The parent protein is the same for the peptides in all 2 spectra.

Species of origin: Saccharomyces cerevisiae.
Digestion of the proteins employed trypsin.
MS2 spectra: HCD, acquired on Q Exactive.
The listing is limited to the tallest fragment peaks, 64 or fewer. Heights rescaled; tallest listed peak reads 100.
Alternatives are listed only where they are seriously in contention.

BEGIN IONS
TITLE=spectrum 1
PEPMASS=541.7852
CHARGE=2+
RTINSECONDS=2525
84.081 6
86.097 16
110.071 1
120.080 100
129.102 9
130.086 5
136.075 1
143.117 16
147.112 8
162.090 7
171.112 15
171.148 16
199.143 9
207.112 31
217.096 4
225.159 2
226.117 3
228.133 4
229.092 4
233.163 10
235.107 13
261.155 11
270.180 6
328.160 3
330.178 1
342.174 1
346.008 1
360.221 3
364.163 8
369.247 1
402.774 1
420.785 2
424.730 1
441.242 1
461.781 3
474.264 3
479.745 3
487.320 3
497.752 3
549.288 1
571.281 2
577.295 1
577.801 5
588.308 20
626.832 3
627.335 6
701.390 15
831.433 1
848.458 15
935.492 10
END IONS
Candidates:
  FSFINNVNK, probability 99%
Assigned peaks:
- 84.081: imm K-NH3
- 86.097: imm L/I
- 120.080: imm F
- 129.102: y1-H2O
- 130.086: y1-NH3
- 147.112: y1
- 207.112: a2
- 217.096: b2-H2O
- 228.133: internal-IN
- 229.092: internal-NN
- 235.107: b2
- 261.155: y2
- 328.160: internal-NNV
- 342.174: internal-INN
- 360.221: y3
- 364.163: b3-H2O
- 424.730: y7++
- 441.242: internal-INNV
- 474.264: y4
- 571.281: y5-NH3
- 588.308: y5
- 701.390: y6
- 831.433: y7-NH3
- 848.458: y7
- 935.492: y8

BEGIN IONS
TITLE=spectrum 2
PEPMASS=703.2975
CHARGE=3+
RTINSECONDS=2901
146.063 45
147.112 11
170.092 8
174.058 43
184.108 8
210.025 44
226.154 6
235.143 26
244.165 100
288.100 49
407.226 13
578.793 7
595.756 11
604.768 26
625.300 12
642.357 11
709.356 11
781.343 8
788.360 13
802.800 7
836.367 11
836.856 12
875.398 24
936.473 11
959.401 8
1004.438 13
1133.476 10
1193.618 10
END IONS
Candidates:
  (ac)-MNMQDANKEESYSMYPK, probability 99%
Assigned peaks:
- 146.063: a1
- 147.112: y1
- 174.058: b1
- 226.154: y2-H2O
- 244.165: y2
- 288.100: b2
- 407.226: y3
- 625.300: y5
- 781.343: y13++
- 788.360: y6
- 836.367: y14-H2O++
- 836.856: y14-NH3++
- 875.398: y7
- 959.401: y16-NH3++
- 1004.438: y8
- 1133.476: y9

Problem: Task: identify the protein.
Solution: Ubiquitin carboxyl-terminal hydrolase 3 (UBP3, Q01477).

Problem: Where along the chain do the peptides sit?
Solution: MNMQDANKEESYSMYPK (1-17), FSFINNVNK (785-793).

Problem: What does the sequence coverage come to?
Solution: Coverage: 26 of 912 residues, 3%.